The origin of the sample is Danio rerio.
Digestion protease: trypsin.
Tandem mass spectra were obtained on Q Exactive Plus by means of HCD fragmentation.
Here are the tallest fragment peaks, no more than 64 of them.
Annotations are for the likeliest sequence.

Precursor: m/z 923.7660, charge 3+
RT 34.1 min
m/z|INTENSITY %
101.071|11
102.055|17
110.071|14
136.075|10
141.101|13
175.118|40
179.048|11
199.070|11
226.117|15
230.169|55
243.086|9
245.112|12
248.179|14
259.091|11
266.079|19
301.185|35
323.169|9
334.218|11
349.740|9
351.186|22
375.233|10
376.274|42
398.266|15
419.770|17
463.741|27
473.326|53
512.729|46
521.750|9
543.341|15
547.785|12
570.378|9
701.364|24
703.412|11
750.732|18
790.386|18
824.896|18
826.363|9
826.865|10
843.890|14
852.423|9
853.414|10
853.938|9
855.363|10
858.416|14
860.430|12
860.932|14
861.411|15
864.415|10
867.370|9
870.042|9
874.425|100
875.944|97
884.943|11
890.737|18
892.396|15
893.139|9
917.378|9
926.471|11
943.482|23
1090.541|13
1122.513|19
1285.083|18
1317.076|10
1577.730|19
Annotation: 175.118 (y1 +R), 375.233 (y3 +SL), 943.482 (y8), 1090.541 (y9 +F), 1577.730 (y14), 824.896 (y15²⁺ +A), 512.729 (b6²⁺), 864.415 (y16-H2O²⁺), 701.364 (b4-H3PO4), 351.186 (b4-H3PO4²⁺), 926.471 (b6-H3PO4), 463.741 (b6-H3PO4²⁺), 547.785 (b8-H3PO4²⁺), 323.169 (int PQP), 101.071 (immonium Q), 102.055 (immonium E), 110.071 (immonium H), 230.169 (intact tag)
Call: [+229.1629]-HHS[+79.9663]QPQPAPSSTDFPENLDSLR (prob. 90%)
Modifications: a TMT 6/10/11-plex tag on the N-terminus and phosphorylation on S3 | Formula: C113[13C]4H179N33[15N]O42P | Monoisotopic mass: 2768.2758 Da | Error: +0.1 ppm | Explained intensity: 31% | Bonds covered: 7 of 21 | Organism: Danio rerio | Measured neutral mass: 2768.276 Da